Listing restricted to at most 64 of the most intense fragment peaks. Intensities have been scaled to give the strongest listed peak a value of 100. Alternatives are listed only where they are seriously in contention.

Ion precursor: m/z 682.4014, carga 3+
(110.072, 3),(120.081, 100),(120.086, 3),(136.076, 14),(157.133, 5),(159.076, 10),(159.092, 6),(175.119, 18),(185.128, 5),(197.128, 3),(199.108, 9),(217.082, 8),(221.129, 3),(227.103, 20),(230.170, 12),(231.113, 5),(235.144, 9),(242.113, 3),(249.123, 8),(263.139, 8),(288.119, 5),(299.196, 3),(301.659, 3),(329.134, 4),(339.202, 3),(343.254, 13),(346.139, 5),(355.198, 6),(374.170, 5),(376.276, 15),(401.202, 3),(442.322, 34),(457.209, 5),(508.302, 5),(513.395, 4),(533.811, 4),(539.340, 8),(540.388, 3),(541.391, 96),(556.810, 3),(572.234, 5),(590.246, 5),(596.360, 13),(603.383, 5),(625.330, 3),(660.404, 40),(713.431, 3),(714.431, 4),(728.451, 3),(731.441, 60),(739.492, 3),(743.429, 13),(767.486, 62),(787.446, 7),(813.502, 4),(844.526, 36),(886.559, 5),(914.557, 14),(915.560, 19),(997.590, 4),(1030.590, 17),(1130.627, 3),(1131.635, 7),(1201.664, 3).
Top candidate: (tmt)-LVVPEFTN(deam)ALAGTTLLR
Estimated probability: 0.99
Calculated monoisotopic mass: 2044.1771 Da; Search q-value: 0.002; Neutral mass: 2044.182 Da; Residues the ladder does not order: P4-E5, T13-L16
Ions assigned:
* 120.08 = imm. F
* 541.39 = b3
* 767.49 = b5
* 731.44 = y7
* 660.40 = y6
* 844.53 = y8
* 442.32 = b2
* 227.10 = int. PE
* 915.56 = y9
* 175.12 = y1
* 1030.59 = y10
* 914.56 = b6
* 343.25 = b1
* 230.17 = whole tag
* 159.08 = int. GT
* 199.11 = int. PE-28
* 217.08 = int. TN(deam)
* 249.12 = int. FT
* 1131.64 = y11
* 288.12 = int. TN(deam)A
* 157.13 = int. AL-28
* 603.38 = y5
* 590.25 = int. PEFTN(deam)
* 185.13 = int. AL
* 886.56 = a6
* 374.17 = int. PEF
* 231.11 = int. FT-18
* 997.59 = b7-18
* 513.40 = a3
* 739.49 = a5
* 713.43 = y7-18
* 197.13 = int. VP
* 1130.63 = b8
* 401.20 = int. TN(deam)AL
* 1201.66 = b9
* 221.13 = int. FT-28

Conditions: The sample under study is from Oceanidesulfovibrio marinus. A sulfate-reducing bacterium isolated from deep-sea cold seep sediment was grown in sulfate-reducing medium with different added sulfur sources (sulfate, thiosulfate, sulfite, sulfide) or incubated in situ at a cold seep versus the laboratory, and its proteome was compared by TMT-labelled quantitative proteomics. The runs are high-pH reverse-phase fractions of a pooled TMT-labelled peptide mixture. Conditions of this sample: run type: fraction series; strain: CS1; material: cells. Protein digestion was performed with trypsin. Note that the data were acquired on Q Exactive Plus with HCD fragmentation.